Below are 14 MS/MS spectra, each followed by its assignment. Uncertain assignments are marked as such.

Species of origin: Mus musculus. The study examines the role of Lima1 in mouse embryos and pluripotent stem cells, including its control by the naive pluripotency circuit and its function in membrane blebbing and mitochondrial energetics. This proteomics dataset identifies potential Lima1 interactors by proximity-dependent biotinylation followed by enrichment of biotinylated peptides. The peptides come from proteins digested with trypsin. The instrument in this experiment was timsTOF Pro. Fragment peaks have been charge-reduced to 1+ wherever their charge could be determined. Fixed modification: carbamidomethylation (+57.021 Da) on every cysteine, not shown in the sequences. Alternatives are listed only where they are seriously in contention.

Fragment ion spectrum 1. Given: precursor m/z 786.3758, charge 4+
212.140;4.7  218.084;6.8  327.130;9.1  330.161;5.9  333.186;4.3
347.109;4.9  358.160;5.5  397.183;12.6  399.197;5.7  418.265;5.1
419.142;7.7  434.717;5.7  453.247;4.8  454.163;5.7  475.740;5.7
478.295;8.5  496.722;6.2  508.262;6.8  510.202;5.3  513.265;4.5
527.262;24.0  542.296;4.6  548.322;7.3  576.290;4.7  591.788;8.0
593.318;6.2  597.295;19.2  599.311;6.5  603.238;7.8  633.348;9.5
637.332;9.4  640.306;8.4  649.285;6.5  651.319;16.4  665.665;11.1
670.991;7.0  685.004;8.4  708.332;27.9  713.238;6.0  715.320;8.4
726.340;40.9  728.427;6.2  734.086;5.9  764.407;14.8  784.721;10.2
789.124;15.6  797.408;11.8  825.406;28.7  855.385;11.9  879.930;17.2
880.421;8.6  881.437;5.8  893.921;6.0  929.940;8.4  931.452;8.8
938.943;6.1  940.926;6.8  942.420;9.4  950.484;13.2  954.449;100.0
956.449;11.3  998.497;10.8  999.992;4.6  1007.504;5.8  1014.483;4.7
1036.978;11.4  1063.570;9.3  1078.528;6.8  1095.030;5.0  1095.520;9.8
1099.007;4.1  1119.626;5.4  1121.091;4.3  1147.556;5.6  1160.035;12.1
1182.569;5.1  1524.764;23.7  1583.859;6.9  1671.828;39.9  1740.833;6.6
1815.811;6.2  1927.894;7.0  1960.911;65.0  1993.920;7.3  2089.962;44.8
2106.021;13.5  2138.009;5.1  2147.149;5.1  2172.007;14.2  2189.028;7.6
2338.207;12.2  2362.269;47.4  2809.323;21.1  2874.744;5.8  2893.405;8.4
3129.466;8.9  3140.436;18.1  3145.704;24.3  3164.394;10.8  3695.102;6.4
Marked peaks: 651.32 y6 | 764.41 y7 | 950.48 y8 | 475.74 y8 2+ | 1063.57 y9 | 1524.76 y13 | 1671.83 y14 | 879.93 y15 2+ | 1960.91 y17 | 2089.96 y18 | 2189.03 y19 | 1095.03 y19 2+ | 397.18 b4 | 597.30 b6 | 726.34 b7 | 825.41 b8 | 954.45 b9 | 527.26 b10 2+ | 1182.57 b11 | 591.79 b11 2+ | 956.45 b25 3+ | 1740.83 y15-H2O | 1036.98 y18-NH3 2+ | 2172.01 y19-NH3 | 708.33 b7-H2O | 1815.81 b17-CH4SO | 797.41 a8 | 358.16 internal EVE | 419.14 internal ESDS | 510.20 internal FM[Oxidation]NT
Putative IDs:
  STHALSEVEVESDSFM[Oxidation]NTVLWLHTHLGS: 99%
Chemical formula: C137H208N36O47S; Theoretical neutral mass: 3141.4713 Da; Share of listed intensity explained: 51%; From protein: Acylamino-acid-releasing enzyme (Apeh, Q8R146); Neutral mass: 3141.474 Da

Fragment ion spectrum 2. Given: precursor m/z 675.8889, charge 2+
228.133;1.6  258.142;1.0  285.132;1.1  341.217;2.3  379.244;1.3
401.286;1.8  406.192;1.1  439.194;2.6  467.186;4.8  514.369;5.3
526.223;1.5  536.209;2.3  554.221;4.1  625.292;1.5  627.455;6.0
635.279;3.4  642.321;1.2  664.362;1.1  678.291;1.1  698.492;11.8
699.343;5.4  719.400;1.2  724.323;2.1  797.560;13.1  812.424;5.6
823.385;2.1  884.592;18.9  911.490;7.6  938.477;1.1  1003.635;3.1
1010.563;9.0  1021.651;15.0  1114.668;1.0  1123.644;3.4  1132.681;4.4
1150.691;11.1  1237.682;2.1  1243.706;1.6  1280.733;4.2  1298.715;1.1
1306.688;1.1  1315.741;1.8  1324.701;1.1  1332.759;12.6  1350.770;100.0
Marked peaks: 401.29 y3 | 514.37 y4 | 627.46 y5 | 698.49 y6 | 797.56 y7 | 884.59 y8 | 1021.65 y9 | 1150.69 y10 | 467.19 b4 | 554.22 b5 | 724.32 b7 | 1003.64 y9-H2O | 1132.68 y10-H2O | 536.21 b5-H2O | 635.28 b6-H2O | 439.19 a4 | 526.22 a5 | 1350.77 p
Putative IDs:
  AEEHSVAILLLR: 99%
Chemical formula: C60H103N17O18; Theoretical neutral mass: 1349.7667 Da; Share of listed intensity explained: 74%; From protein: NudC domain-containing protein 1 (Nudcd1, Q6PIP5); Neutral mass: 1349.763 Da

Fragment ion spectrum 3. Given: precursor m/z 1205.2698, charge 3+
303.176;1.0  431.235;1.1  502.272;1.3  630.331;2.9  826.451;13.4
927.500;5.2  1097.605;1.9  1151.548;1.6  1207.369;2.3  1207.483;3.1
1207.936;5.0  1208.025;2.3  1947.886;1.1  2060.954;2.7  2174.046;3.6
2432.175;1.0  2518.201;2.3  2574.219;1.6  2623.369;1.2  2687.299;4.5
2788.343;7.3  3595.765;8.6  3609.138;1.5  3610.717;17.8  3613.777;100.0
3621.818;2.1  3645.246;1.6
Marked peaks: 303.18 y2 | 431.24 y3 | 502.27 y4 | 630.33 y5 | 826.45 y7 | 927.50 y8 | 1097.61 y10 | 1947.89 b16 | 2060.95 b17 | 2174.05 b18 | 1151.55 b19 2+ | 2574.22 b22 | 2687.30 b23 | 2788.34 b24 | 3613.78 p
Putative IDs:
  QADCHINNLYNTVFWALIQQSGLTPVQAQQR: 90%
Chemical formula: C159H245N47O48S; Theoretical neutral mass: 3612.7896 Da; Share of listed intensity explained: 75%; From protein: Probable tRNA(His) guanylyltransferase (Thg1l, Q9CY52); Neutral mass: 3612.788 Da

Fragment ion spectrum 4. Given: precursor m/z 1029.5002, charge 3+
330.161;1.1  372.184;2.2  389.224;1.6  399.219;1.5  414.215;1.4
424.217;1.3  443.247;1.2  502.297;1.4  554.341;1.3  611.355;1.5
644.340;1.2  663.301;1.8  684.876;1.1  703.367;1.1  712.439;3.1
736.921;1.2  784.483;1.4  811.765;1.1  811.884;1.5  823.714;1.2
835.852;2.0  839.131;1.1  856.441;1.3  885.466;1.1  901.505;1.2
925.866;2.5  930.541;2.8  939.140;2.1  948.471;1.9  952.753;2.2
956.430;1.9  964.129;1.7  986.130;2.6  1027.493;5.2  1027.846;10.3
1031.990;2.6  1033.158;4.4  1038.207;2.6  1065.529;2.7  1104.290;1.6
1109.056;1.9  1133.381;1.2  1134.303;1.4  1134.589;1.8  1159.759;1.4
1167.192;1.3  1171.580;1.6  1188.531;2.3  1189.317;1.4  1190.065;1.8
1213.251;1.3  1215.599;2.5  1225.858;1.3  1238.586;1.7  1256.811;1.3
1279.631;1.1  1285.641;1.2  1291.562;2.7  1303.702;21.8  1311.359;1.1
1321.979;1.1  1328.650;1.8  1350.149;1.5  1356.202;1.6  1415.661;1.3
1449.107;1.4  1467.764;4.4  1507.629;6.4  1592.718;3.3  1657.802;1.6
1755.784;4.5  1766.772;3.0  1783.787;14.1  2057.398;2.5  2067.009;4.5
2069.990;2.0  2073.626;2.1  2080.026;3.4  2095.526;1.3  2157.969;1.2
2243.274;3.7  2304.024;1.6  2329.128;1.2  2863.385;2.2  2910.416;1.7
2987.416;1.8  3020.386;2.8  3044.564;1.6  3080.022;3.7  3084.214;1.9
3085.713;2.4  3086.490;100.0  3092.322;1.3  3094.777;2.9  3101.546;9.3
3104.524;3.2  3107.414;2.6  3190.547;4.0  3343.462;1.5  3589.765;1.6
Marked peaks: 502.30 y4 | 712.44 y6 | 930.54 y8 | 1303.70 y11 | 1291.56 b10 | 1507.63 b12 | 1783.79 b14 | 2304.02 b18 | 372.18 y3-NH3 | 2080.03 y17-NH3 | 1766.77 b14-NH3 | 1755.78 a14 | 3086.49 p
Putative IDs:
  YPVKPEEM[Oxidation]DWSELYPEFFAPLIQNK: 90%
Chemical formula: C146H208N30O42S; Theoretical neutral mass: 3085.4783 Da; Share of listed intensity explained: 48%; From protein: tRNA (guanine-N(7)-)-methyltransferase (Mettl1, Q9Z120); Neutral mass: 3085.479 Da

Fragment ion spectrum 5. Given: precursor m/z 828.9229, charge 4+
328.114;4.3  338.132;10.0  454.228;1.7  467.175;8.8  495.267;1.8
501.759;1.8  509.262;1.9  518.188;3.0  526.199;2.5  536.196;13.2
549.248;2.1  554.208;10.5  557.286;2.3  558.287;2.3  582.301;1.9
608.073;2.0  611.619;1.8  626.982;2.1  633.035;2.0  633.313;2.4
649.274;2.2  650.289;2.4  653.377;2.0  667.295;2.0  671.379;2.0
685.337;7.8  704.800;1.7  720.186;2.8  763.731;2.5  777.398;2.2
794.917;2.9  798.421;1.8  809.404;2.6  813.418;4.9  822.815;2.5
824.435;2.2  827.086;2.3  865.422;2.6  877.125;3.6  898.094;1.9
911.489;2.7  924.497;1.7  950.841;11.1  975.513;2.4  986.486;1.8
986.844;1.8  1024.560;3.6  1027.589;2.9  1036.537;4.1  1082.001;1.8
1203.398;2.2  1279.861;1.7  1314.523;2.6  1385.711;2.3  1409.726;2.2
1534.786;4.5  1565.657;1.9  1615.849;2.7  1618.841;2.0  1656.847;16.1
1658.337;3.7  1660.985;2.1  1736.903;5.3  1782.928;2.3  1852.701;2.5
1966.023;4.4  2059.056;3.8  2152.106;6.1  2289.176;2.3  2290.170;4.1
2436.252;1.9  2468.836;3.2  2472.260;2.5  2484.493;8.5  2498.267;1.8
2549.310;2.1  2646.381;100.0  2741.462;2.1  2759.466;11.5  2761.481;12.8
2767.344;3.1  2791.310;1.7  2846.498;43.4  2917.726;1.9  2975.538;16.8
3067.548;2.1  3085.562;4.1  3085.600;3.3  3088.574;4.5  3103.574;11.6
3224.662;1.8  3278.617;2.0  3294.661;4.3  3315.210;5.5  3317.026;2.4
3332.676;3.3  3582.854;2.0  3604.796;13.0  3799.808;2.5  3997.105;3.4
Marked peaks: 557.29 y4 | 685.34 y5 | 798.42 y6 | 1736.90 y14 | 1966.02 y16 | 2152.11 y18 | 2289.18 y19 | 763.73 y19 3+ | 2436.25 y20 | 2549.31 y21 | 2646.38 y22 | 2759.47 y23 | 2846.50 y24 | 2975.54 y25 | 338.13 b3 | 467.18 b4 | 554.21 b5 | 667.30 b6 | 2741.46 y23-H2O | 536.20 b5-H2O | 649.27 b6-H2O | 2498.27 b22-NH3 | 824.44 p-H2O 4+ | 1656.85 p 2+ | 582.30 internal PLFHS | 2290.17 y19 isotope
Putative IDs:
  [Gln->pyro-Glu]-QPEESLPLFHSVQTPLHEFITTIQSWHK: 90%
Chemical formula: C154H226N38O44; Theoretical neutral mass: 3311.6615 Da; Share of listed intensity explained: 54%; From protein: Condensin-2 complex subunit G2 (Ncapg2, Q6DFV1); Neutral mass: 3311.662 Da

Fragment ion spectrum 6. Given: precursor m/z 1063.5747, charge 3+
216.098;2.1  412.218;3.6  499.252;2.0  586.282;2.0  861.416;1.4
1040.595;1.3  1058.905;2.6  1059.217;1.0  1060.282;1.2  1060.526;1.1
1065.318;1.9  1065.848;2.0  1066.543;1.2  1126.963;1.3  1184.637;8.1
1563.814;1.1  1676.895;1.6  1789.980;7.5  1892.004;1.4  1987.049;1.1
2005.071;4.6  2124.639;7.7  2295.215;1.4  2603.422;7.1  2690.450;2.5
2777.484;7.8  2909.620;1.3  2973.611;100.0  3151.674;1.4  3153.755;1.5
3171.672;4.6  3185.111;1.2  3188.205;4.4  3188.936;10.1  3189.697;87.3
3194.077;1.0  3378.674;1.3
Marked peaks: 861.42 y7 | 1184.64 y10 | 2603.42 y23 | 2690.45 y24 | 2777.48 y25 | 2973.61 y27 | 216.10 b2 | 412.22 b4 | 499.25 b5 | 586.28 b6 | 1892.00 b18 | 2005.07 b19 | 2909.62 y27-CH4SO | 1987.05 b19-H2O
Putative IDs:
  SQPVSSPVILQFGHAETLLPLLSLM[Oxidation]GYFK: 90%
Chemical formula: C149H234N34O41S; Theoretical neutral mass: 3187.6991 Da; Share of listed intensity explained: 50%; From protein: Multiple inositol polyphosphate phosphatase 1 (Minpp1, Q9Z2L6); Neutral mass: 3187.702 Da

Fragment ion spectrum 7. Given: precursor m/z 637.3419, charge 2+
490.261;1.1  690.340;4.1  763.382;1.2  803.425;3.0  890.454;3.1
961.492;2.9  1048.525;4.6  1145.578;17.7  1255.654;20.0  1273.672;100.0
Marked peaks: 490.26 y4 | 690.34 y6 | 803.43 y7 | 890.45 y8 | 961.49 y9 | 1048.53 y10 | 1145.58 y11 | 1273.67 p
Putative IDs:
  KPSASLEATVDR: 99%
Chemical formula: C53H92N16O20; Theoretical neutral mass: 1272.6674 Da; Share of listed intensity explained: 87%; From protein: Small ribosomal subunit protein mS31 (Mrps31, Q61733); Neutral mass: 1272.669 Da

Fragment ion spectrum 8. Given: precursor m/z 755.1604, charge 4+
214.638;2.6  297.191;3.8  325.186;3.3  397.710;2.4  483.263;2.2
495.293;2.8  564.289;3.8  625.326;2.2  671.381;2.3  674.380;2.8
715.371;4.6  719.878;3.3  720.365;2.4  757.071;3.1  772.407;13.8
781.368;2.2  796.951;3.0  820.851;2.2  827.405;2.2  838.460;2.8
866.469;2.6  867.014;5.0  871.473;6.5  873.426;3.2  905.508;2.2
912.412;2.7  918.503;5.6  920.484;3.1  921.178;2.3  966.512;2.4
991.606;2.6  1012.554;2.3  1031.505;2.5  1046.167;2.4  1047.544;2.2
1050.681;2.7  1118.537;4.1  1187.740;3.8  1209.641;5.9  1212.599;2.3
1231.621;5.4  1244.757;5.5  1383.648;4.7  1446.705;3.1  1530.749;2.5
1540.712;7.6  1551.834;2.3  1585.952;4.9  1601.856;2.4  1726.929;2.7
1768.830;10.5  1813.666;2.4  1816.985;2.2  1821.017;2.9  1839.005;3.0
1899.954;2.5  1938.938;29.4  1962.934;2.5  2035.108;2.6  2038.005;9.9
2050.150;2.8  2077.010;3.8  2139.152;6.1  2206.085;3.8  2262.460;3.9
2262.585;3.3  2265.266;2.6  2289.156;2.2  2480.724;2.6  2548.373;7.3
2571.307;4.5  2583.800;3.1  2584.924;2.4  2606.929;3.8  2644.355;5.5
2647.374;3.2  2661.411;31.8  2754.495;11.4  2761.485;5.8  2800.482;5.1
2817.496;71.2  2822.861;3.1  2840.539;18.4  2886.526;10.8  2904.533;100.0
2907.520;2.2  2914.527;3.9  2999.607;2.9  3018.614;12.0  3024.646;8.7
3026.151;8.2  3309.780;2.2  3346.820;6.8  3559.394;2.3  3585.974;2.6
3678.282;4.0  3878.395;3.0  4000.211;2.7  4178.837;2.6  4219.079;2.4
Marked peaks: 1050.68 y8 | 1187.74 y9 | 1244.76 y10 | 1585.95 y13 | 867.01 y14 2+ | 2139.15 y17 | 2661.41 y22 | 2817.50 y24 | 2904.53 y25 | 2800.48 y24-NH3 | 2840.54 y25-CH4SO | 2886.53 y25-H2O
Putative IDs:
  ISGVNGTHICM[Oxidation]VFEVLGHHLLKWIIK: 90%
Chemical formula: C139H221N37O34S2; Theoretical neutral mass: 3016.6143 Da; Share of listed intensity explained: 42%; From protein: SRSF protein kinase 1 (Srpk1, O70551); Neutral mass: 3016.612 Da

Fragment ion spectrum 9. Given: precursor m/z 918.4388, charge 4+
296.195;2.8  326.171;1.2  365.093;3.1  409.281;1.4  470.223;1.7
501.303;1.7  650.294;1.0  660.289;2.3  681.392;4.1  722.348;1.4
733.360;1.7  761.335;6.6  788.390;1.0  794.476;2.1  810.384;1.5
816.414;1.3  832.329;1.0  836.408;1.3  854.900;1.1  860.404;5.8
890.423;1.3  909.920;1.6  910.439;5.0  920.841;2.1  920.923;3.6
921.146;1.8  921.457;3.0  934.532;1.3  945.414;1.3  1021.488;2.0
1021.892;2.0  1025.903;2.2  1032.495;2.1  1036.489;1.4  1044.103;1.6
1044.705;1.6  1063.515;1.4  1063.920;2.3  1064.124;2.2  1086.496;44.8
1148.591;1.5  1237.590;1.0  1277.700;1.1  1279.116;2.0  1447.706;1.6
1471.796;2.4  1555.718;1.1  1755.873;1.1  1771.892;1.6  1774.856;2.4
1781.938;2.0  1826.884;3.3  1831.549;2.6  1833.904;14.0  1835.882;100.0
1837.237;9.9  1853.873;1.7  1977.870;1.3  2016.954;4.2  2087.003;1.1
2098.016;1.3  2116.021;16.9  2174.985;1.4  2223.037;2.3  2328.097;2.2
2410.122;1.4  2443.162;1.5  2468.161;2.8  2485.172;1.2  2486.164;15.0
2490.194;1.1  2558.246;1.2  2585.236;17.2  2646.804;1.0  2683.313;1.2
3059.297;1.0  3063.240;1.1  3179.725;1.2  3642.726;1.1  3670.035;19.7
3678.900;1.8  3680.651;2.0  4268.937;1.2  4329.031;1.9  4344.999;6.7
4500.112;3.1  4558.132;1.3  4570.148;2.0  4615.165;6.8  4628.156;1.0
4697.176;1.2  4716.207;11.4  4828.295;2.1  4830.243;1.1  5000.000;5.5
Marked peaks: 660.29 y5 | 761.34 y6 | 860.40 y7 | 1086.50 y9 | 1555.72 y14 | 1853.87 b17 | 2016.95 b18 | 2116.02 b19 | 2328.10 b21 | 810.38 b22 3+ | 2486.16 b23 | 2585.24 b24 | 1835.88 b17-H2O | 2098.02 b19-H2O | 2468.16 b23-H2O | 326.17 internal VPE | 470.22 internal PDTGV
Putative IDs:
  VSSHLQHGFSLSSVYSHYVPDTGVPEVTTCHSR: 90%
Chemical formula: C160H240N46O52S; Theoretical neutral mass: 3669.7270 Da; Share of listed intensity explained: 53%; From protein: Protein angel homolog 2 (Angel2, Q8K1C0); Neutral mass: 3669.726 Da

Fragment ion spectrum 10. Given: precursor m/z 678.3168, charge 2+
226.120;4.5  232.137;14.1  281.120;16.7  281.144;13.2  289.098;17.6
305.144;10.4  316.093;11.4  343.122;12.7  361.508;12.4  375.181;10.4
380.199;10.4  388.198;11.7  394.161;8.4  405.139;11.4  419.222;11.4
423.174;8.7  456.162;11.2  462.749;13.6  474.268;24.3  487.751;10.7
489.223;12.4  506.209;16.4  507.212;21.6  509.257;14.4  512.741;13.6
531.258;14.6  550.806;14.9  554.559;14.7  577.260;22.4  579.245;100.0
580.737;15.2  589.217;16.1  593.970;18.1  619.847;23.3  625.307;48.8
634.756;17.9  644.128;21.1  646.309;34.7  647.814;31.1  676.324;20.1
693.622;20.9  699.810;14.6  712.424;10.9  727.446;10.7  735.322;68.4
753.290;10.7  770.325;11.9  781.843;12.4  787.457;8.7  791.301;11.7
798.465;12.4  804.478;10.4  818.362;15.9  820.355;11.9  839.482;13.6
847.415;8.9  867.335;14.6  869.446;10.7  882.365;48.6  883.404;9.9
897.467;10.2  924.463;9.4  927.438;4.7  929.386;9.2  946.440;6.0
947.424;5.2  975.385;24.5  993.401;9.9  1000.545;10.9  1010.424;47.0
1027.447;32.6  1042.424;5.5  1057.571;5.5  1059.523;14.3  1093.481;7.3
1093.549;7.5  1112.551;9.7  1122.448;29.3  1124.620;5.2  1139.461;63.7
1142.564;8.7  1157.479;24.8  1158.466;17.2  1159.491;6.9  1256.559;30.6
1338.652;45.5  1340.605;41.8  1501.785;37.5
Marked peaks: 577.26 y5 | 735.32 y7 | 882.37 y8 | 1010.42 y9 | 1157.48 y10 | 579.25 y10 2+ | 1256.56 y11 | 474.27 b4 | 818.36 y8-CH4SO | 993.40 y9-NH3 | 1093.48 y10-CH4SO | 1139.46 y10-H2O
Putative IDs:
  VVFQM[Oxidation]GTSDAER: 99%
Chemical formula: C56H90N16O21S; Theoretical neutral mass: 1354.6187 Da; Share of listed intensity explained: 29%; From protein: tRNA-dihydrouridine(20) synthase [NAD(P)+]-like (Dus2, Q9D7B1); Neutral mass: 1354.619 Da

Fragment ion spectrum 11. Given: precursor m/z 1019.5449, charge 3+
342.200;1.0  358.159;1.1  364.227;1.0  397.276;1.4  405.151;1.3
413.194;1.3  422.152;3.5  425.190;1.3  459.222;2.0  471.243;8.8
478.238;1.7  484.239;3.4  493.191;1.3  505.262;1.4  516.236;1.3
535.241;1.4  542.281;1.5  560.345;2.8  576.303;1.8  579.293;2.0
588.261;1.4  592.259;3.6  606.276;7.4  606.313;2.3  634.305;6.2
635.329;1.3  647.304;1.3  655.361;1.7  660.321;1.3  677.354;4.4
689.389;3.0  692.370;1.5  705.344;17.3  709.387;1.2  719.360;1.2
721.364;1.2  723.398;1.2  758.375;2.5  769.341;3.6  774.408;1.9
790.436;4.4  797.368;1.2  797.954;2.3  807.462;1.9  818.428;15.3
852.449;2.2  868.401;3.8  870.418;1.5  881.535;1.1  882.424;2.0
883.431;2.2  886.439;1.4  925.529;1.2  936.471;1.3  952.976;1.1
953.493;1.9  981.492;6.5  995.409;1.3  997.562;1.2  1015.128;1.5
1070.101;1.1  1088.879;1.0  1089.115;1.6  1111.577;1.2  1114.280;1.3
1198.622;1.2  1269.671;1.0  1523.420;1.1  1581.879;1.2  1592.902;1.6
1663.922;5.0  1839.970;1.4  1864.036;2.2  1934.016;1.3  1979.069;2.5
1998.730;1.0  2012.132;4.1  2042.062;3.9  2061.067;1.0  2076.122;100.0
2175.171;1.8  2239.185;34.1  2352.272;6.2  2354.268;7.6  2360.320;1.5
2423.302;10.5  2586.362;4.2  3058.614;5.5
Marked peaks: 516.24 y4 | 1198.62 y10 | 1269.67 y11 | 1592.90 y14 | 1663.92 y15 | 1864.04 y17 | 1979.07 y18 | 2076.12 y19 | 2239.19 y20 | 2352.27 y21 | 2423.30 y22 | 2586.36 y23 | 342.20 b3 | 471.24 b4 | 634.31 b5 | 705.34 b6 | 818.43 b7 | 981.49 b8 | 868.40 y7-NH3 | 2012.13 y19-CH4SO | 1111.58 y20-NH3 2+ | 606.31 a5 | 790.44 a7 | 953.49 a8 | 358.16 internal VEE | 422.15 internal EEY | 484.24 internal PDTVA | 493.19 internal EEYA
Putative IDs:
  LVEEYALYPDTVAPLLASILQLQHGM[Oxidation]R: 99%
Chemical formula: C139H222N34O41S; Theoretical neutral mass: 3055.6052 Da; Share of listed intensity explained: 68%; From protein: Midasin (Mdn1, A2ANY6); Neutral mass: 3055.613 Da

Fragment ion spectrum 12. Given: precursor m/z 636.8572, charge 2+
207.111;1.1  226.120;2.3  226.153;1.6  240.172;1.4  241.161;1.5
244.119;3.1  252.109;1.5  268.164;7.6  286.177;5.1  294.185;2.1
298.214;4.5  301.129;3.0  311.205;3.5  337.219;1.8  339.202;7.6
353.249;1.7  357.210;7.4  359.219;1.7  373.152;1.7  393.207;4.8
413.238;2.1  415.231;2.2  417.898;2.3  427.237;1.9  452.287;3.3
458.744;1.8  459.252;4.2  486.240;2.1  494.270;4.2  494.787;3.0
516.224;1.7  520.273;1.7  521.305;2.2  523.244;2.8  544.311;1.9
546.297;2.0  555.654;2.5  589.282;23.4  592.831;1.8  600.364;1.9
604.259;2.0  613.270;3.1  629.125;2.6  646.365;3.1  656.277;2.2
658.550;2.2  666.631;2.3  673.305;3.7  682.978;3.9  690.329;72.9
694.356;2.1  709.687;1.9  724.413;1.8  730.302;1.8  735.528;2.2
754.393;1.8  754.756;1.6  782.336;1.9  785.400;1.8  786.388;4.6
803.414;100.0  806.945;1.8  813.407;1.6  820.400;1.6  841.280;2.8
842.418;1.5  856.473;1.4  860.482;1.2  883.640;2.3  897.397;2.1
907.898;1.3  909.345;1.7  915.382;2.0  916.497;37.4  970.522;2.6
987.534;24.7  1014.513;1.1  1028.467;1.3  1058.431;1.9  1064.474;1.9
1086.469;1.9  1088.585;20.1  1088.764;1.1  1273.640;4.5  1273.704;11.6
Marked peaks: 589.28 y4 | 690.33 y5 | 803.41 y6 | 916.50 y7 | 987.53 y8 | 494.27 y8 2+ | 1088.59 y9 | 286.18 b3 | 357.21 b4 | 673.31 y5-NH3 | 785.40 y6-H2O | 786.39 y6-NH3 | 393.21 y6-H2O 2+ | 268.16 b3-H2O | 339.20 b4-H2O | 452.29 b5-H2O | 252.11 internal HN | 298.21 internal AII | 301.13 internal YH
Putative IDs:
  ALTAIITYHNR: 99%
Chemical formula: C57H93N17O16; Theoretical neutral mass: 1271.6986 Da; Share of listed intensity explained: 70%; From protein: Glycerol-3-phosphate acyltransferase 4 (Gpat4, Q8K2C8); Neutral mass: 1271.700 Da

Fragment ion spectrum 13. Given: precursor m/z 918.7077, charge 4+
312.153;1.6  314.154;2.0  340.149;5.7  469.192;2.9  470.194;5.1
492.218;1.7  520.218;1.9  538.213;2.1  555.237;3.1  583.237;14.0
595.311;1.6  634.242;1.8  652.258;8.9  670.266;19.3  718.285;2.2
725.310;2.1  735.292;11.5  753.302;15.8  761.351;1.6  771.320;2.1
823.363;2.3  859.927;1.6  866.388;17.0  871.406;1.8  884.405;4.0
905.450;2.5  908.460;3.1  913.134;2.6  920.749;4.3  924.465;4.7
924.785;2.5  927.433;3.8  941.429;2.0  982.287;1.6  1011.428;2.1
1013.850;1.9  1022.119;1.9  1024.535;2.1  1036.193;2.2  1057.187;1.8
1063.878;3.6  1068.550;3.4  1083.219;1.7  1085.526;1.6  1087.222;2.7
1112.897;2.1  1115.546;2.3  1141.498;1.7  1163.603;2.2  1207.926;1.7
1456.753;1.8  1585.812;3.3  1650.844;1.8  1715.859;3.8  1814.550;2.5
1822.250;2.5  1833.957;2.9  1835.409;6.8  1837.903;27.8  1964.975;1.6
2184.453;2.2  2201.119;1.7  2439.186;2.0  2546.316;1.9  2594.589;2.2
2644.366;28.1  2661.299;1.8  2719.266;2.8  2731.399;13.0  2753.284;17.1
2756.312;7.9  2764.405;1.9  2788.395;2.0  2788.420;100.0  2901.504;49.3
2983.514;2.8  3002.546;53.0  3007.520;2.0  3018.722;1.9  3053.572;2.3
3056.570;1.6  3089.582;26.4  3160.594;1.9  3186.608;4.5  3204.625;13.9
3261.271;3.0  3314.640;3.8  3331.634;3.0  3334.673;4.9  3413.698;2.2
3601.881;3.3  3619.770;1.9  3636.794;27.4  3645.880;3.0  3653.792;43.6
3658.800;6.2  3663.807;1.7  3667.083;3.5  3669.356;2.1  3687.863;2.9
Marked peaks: 1833.96 y15 | 2644.37 y23 | 2731.40 y24 | 2788.42 y25 | 2901.50 y26 | 3002.55 y27 | 3089.58 y28 | 1068.55 y29 3+ | 340.15 b3 | 469.19 b4 | 583.24 b5 | 670.27 b6 | 771.32 b7 | 884.41 b8 | 941.43 b9 | 3186.61 y29-NH3 | 3314.64 y30-H2O | 3413.70 y31-H2O | 652.26 b6-H2O | 753.30 b7-H2O | 866.39 b8-H2O | 1011.43 b10-NH3 | 312.15 a3 | 555.24 a5
Putative IDs:
  [Gln->pyro-Glu]-QEVENSTLGSPAASELLEHLQPAYWFSAHLHVK: 90%
Chemical formula: C167H247N43O51; Theoretical neutral mass: 3670.8056 Da; Share of listed intensity explained: 54%; From protein: Lariat debranching enzyme (Dbr1, Q923B1); Neutral mass: 3670.802 Da

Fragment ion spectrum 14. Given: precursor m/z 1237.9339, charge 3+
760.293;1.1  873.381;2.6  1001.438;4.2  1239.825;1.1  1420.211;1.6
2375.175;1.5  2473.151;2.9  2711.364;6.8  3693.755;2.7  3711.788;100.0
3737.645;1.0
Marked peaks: 2375.18 y23 | 2711.36 y27 | 1420.21 y29 2+ | 760.29 b7 | 873.38 b8 | 1001.44 b10 | 3711.79 p
Putative IDs:
  EEETEAAIGAPPAAPEGPETKPVLM[Oxidation]PLTEGPGAEGPR: 60%
Neutral mass: 3710.780 Da